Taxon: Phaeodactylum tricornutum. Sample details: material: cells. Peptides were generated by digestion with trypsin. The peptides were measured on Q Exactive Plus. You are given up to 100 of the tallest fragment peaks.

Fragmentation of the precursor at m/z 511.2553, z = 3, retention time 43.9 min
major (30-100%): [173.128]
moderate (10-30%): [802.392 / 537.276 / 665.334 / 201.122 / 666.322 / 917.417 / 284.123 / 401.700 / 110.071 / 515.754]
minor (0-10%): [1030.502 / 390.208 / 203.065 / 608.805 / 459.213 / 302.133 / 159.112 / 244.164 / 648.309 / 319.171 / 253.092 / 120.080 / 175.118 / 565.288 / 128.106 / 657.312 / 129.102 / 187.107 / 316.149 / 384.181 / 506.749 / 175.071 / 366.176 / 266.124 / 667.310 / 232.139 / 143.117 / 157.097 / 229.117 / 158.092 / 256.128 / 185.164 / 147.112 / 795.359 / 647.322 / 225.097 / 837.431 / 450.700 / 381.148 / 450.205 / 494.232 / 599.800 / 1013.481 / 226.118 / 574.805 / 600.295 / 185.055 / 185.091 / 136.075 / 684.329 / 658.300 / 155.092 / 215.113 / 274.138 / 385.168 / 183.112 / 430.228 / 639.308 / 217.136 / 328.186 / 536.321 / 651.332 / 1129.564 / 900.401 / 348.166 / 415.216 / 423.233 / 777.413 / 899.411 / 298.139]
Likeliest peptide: SLDSVLDHQFASGR (almost certain)
Modifications: none | Calculated mass: 1530.7427 Da | Explained intensity: 88% | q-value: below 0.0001 | Protein: 40S ribosomal protein S8 (PTTT1_LOCUS1845, A0A8J9SD94) | Position in protein: 157-170
Peak assignments: 110.071 (imm. H), 120.080 (imm. F), 158.092 (y(1)-NH3+), 159.112 (internal SV-CO), 173.128 (a(2)+), 175.071 (internal DS-CO), 175.118 (y(1)+), 183.112 (b(2)-H2O+), 185.055 (internal DS-H2O), 187.107 (internal SV), 201.122 (b(2)+), 203.065 (internal DS), 215.113 (y(2)-NH3+), 225.097 (internal DH-CO), 229.117 (internal LD), 232.139 (y(2)+), 253.092 (internal DH), 266.124 (internal HQ), 284.123 (internal DSV-H2O), 298.139 (b(3)-H2O+), 302.133 (internal DSV), 316.149 (b(3)+), 319.171 (y(3)+), 328.186 (internal VLD), 366.176 (internal LDH), 381.148 (internal DHQ), 385.168 (b(4)-H2O+), 390.208 (y(4)+), 401.700 (y(7)++), 415.216 (internal LDSV), 450.205 (y(8)-H2O++), 450.700 (y(8)-NH3++), 459.213 (y(8)++), 494.232 (internal LDHQ), 506.749 (y(9)-H2O++), 515.754 (y(9)++), 537.276 (y(5)+), 565.288 (y(10)++), 599.800 (y(11)-H2O++), 600.295 (y(11)-NH3++), 608.805 (y(11)++), 647.322 (y(6)-H2O+), 648.309 (y(6)-NH3+), 657.312 (y(12)-H2O++), 665.334 (y(6)+), 666.322 (y(12)++), 802.392 (y(7)+), 899.411 (y(8)-H2O+), 917.417 (y(8)+), 1013.481 (y(9)-NH3+), 1030.502 (y(9)+), 1129.564 (y(10)+)